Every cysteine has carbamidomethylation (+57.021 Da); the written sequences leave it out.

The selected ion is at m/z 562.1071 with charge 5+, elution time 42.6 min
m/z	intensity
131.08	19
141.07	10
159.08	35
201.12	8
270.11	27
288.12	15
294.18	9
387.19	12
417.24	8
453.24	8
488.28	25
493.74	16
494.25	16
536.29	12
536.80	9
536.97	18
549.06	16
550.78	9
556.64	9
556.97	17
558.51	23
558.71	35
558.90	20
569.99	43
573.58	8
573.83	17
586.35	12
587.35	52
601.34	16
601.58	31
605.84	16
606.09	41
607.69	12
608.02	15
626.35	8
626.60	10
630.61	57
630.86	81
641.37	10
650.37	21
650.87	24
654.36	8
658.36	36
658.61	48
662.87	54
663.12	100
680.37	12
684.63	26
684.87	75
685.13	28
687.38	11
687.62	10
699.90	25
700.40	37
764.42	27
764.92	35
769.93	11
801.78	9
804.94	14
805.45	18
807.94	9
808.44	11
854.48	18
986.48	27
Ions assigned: 854.48 y7; 662.87 y11^2+; 804.94 y14^2+; 536.97 y14^3+; 569.99 y15^3+; 607.69 y16^3+; 764.42 y20^3+; 159.08 b2; 288.12 b3; 387.19 b4; 986.48 b9; 493.74 b9^2+; 556.64 b16^3+; 654.36 y11-NH3^2+; 141.07 b2-H2O; 270.11 b3-H2O; 131.08 a2; 558.51 prec-H2O^5+; 558.71 prec-NH3^5+; 494.25 b9^2+ isotope; 556.97 b16^3+ isotope; 558.90 prec-NH3^5+ isotope; 608.02 y16^3+ isotope; 805.45 y14^2+ isotope
Potential peptides:
#1 ASEVEVKNEIVANVGKREILHNTEK | high, 90%
PTMs: none; Molecular formula: C120H204N36O41; Calculated mass: 2805.4985 Da; Bond coverage: 10 of 24; Protein: Leucine-rich repeat flightless-interacting protein 1 (LRRFIP1, Q32MZ4); Species: Homo sapiens; Residues whose order the peaks leave open: A1-S2, V6-E9, A12-V14, G15-K16, R17-E18, I19-K25

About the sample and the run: The material is from Homo sapiens. Enzymatic digestion was performed using trypsin. Precursor fragmentation: HCD.